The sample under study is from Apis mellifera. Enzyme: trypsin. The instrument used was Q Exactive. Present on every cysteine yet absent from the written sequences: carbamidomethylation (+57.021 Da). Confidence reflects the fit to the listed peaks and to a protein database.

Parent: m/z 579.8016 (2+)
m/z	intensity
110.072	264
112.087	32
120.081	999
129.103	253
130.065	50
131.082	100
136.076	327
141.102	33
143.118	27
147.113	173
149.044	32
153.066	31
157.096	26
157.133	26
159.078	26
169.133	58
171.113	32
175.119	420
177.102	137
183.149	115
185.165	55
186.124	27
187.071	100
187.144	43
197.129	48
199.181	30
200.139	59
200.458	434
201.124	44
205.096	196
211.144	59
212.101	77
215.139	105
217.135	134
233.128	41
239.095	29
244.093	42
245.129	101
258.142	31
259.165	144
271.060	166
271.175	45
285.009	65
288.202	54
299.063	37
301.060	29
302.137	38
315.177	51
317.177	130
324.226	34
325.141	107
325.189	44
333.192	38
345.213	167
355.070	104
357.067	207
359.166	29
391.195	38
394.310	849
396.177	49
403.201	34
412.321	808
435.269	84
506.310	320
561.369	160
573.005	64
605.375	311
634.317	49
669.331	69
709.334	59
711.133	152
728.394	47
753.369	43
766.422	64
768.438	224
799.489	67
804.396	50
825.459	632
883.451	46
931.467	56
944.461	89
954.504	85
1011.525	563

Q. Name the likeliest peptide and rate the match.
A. FGEGYVAFLR, 99%

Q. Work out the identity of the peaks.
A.
F immonium 120.081
y7 825.459
y9 1011.525
y1 175.119
Y immonium 136.076
y4 506.310
y5 605.375
y6 768.438
b2 205.096
a2 177.102
y8 954.504
y3 435.269
y2 288.202
y2-NH3 271.175
internal GEG 244.093
internal GYVA 391.195
R-NH3 immonium 112.087

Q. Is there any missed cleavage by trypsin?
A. No site was missed.

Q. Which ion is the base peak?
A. You are looking at F immonium at m/z 120.081, which corresponds to the immonium ion of phenylalanine.

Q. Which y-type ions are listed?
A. y1, y2, y3, y4, y5, y6, y7, y8 and y9.

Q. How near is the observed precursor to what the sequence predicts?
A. With a calculated m/z of 579.8007, the error comes to +1.5 ppm.